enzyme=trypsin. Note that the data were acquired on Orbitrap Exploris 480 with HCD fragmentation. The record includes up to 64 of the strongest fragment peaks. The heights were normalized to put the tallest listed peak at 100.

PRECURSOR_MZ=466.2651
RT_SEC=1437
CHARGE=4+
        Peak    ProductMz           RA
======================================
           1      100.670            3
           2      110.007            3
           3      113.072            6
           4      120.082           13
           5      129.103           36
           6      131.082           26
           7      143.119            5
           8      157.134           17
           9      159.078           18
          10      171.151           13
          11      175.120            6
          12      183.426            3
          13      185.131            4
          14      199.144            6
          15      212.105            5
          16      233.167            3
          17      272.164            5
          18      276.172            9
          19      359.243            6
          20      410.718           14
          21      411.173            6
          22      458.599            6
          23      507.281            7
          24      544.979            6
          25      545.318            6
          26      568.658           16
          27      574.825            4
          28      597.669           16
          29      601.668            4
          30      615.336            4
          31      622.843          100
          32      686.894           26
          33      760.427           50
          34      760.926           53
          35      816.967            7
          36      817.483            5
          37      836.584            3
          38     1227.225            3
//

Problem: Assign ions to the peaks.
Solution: 175.120: y1 +R, 359.243: y3 +LA, 622.843: y10^2+, 686.894: y11^2+ +K, 760.427: y12^2+ +F, 507.281: y12^3+, 816.967: y13^2+ +I, 544.979: y13^3+, 568.658: y14^3+ +A, 597.669: y15^3+ +S, 159.078: b2 +AS, 212.105: b3-H2O, 131.082: a2, 157.134: int(AI-CO), 185.131: int(AI), 272.164: int(SAI), 276.172: int(FK), 120.082: immonium F, 545.318: y13^3+ 13C, 760.926: y12^2+ 13C

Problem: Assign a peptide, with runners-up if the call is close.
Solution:
* ASAIFKPFREQEVLAR - 99%

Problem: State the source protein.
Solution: Bifunctional chorismate mutase/prephenate dehydratase (C3Y92_17730, A0A4P6HPF5, Solidesulfovibrio carbinolicus), residues 55 to 70.

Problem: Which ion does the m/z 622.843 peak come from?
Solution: The identity of the m/z 622.843 peak is y10^2+: the last 10 residues (PFREQEVLAR), charge 2+.

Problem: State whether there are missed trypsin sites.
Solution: The number of missed sites is 1: after R9.